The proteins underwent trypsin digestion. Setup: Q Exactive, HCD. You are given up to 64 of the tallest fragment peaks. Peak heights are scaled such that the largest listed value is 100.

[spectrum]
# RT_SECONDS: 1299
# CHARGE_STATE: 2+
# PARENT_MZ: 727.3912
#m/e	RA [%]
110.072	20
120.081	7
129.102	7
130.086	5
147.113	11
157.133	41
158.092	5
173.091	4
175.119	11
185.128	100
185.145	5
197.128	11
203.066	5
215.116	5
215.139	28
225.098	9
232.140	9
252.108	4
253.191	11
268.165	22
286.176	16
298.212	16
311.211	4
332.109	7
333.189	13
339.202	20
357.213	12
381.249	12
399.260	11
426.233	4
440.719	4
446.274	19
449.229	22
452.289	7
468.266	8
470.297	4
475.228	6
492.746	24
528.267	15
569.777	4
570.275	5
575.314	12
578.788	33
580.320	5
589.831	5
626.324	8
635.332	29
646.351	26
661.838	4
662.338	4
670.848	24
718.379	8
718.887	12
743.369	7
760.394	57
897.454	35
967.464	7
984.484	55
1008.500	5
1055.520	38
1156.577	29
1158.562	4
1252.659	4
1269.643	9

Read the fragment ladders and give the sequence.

The 2+ precursor at m/z 727.3912 corresponds to a neutral mass of 1452.768 Da.

y series | from C-terminus | start H2O + H+ (19.018):
y1 175.119: +156.101 = R
y2 232.140: +57.021 = G
y3 333.189: +101.049 = T
y4 446.274: +113.085 = L/I
y5 575.314: +129.040 = E
y6 646.351: +71.037 = A
y7 760.394: +114.043 = N
y8 897.454: +137.060 = H
y9 984.484: +87.030 = S
y10 1055.520: +71.036 = A
y11 1156.577: +101.057 = T
y12 1269.643: +113.066 = L/I
MH+ exceeds the last y ion by 184.13, corresponding to possibly A + L/I (order not shown)

b ladder (N-terminus first), start = proton (1.007):
b2 185.128: +184.121 = possibly A + L/I (order not shown)
b3 298.212: +113.084 = L/I
b4 399.260: +101.048 = T
b5 470.297: +71.037 = A

Reading, N- to C-terminus: {184.121}LTASHNAELTGR (unresolved stretches are given as masses). Mass does not tell L from I, so L stands for either.

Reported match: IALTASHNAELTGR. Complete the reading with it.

IA weighs 184.121, for the gap of 184.121.
Total: 1452.768 Da calculated, 1452.768 Da from the precursor.

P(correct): 0.99
Ion assignments: 185.13 = b2 | 760.39 = y7 | 984.48 = y9 | 157.13 = a2 | 1055.52 = y10 | 897.45 = y8 | 578.79 = y11^2 | 1156.58 = y11 | 635.33 = y12^2 | 215.14 = internal LT | 646.35 = y6 | 492.75 = y9^2 | 670.85 = y13^2 | 268.17 = internal ALT-H2O | 449.23 = y8^2 | 110.07 = imm. H | 446.27 = y4 | 286.18 = internal ALT | 298.21 = b3 | 528.27 = y10^2 | 333.19 = y3 | 381.25 = b4-H2O | 575.31 = y5 | 718.89 = parent-H2O^2+i | 357.21 = internal ALTA | 197.13 = internal LT-H2O | 175.12 = y1 | 399.26 = b4 | 232.14 = y2 | 225.10 = internal SH | 1269.64 = y12 | 626.32 = y12-H2O^2 | 718.38 = parent-H2O^2 | 967.46 = y9-NH3 | 743.37 = y7-NH3 | 452.29 = b5-H2O | 158.09 = y1-NH3 | 570.28 = y11-NH3^2 | 215.12 = y2-NH3 | 252.11 = internal HN | 173.09 = internal TA | 662.34 = y13-NH3^2 | 569.78 = y11-H2O^2 | 661.84 = y13-H2O^2 | 440.72 = y8-NH3^2 | 470.30 = b5